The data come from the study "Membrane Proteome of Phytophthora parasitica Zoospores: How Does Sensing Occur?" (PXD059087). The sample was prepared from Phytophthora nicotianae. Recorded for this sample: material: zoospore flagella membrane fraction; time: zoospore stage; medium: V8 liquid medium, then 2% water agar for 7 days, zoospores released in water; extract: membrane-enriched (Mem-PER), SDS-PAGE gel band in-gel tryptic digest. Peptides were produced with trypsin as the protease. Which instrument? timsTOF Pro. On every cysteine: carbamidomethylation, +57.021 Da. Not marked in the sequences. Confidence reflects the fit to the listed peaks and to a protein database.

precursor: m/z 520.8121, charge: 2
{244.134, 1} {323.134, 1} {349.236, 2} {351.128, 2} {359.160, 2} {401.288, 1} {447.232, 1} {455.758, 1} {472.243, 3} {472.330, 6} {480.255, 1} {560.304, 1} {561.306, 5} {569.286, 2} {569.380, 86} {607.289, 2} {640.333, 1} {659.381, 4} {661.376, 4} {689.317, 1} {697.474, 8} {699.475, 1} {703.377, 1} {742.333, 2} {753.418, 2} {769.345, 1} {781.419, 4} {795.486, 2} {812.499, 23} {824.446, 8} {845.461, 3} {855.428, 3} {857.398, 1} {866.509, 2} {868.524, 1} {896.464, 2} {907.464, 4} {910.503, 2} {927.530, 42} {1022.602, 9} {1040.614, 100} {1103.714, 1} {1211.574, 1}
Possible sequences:
#1 IDDKPALLR (very strong)
Modified residues: none | Error: +6.8 ppm | Bond coverage: 8 of 8 | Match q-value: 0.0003
Marked peaks:
349.24 y6++
359.16 DDK internal
401.29 y3+
455.76 y8-NH3++
472.24 b4+
472.33 y4+
569.38 y5+
640.33 b6+
697.47 y6+
753.42 b7+
795.49 y7-NH3+
812.50 y7+
866.51 b8+
910.50 y8-NH3+
927.53 y8+
1040.61 precursor+